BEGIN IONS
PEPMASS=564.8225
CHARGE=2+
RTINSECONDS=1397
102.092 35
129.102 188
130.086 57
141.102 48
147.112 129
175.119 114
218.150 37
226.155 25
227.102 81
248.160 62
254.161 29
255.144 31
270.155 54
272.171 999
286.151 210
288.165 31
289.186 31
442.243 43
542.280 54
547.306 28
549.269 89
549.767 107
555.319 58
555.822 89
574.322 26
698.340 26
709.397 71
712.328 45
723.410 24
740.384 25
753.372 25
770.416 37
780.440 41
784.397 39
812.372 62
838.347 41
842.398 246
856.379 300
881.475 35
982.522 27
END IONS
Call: IRGDIPAGTTK - 99%
Mods: none
Formula: C48H85N15O16
Error: +0.5 ppm
Explained intensity: 21%
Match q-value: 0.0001
Precursor neutral mass: 1127.630 Da
Interpreted peaks: 129.102 (y1-H2O+); 130.086 (y1-NH3+); 147.112 (y1+); 248.160 (y2+); 442.243 (b4+); 555.319 (b5+); 555.822 (p-H2O++); 574.322 (y6+); 723.410 (b7+); 780.440 (b8+); 881.475 (b9+); 982.522 (b10+)

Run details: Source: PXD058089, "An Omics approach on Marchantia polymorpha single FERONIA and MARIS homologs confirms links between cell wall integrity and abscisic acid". Organism of origin: Marchantia polymorpha. Sample conditions: run type: fraction series; material: thallus with rhizoids; pooled conditions: Tak-1, Tak-2, Mpfer-1, Mpmri-1; extract: strong cation exchange fractionation; fraction: SCX fraction 8. Digestion protease: trypsin. How were the spectra acquired? On Q Exactive Plus, using HCD.